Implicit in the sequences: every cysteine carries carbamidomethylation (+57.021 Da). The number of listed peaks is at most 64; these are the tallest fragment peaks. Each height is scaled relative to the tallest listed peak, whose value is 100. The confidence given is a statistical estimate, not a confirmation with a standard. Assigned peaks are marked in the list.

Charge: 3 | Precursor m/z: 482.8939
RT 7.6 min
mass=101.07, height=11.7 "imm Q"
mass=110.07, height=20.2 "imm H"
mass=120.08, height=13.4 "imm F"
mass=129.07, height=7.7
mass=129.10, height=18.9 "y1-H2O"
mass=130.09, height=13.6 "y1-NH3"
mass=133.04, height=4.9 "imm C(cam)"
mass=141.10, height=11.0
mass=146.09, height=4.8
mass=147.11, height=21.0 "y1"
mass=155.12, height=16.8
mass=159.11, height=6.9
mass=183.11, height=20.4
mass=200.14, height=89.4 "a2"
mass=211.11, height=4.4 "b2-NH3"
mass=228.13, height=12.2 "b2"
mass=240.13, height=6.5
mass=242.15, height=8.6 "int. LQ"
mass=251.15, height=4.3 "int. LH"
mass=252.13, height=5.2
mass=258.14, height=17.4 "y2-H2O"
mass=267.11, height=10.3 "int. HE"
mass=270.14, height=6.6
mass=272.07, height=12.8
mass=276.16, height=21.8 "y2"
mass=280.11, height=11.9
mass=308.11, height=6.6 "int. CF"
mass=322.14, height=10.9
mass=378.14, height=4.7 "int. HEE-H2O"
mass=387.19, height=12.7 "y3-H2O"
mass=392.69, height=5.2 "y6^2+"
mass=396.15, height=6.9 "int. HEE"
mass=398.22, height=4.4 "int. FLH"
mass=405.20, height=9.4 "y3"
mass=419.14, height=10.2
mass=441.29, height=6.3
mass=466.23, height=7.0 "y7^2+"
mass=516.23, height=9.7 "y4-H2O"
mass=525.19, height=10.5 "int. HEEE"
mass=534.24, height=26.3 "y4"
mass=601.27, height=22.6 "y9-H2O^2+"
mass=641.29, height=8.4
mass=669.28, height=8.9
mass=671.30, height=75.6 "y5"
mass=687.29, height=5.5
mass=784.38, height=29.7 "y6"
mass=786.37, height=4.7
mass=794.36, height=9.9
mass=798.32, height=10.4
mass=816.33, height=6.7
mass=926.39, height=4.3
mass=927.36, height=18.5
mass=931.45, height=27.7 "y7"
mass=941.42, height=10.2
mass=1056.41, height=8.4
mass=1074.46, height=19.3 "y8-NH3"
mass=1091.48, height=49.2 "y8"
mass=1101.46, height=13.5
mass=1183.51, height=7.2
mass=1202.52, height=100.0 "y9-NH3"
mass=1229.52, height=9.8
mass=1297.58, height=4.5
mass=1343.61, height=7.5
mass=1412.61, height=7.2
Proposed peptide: NLQCFLHEEEK
Confidence: 99%
Calculated monoisotopic mass: 1445.6609 Da | Precursor mass error: -0.7 ppm | Intensity explained: 71% | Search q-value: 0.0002 | Order taken from the database: N1-L2

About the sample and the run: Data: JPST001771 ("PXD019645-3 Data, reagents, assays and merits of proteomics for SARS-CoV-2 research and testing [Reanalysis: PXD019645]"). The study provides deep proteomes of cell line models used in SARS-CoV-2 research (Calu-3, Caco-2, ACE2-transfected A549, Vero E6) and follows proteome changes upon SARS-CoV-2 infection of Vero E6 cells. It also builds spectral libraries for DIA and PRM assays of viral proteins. Proteins were cut into peptides with trypsin. Acquisition was done on Orbitrap Fusion Lumos.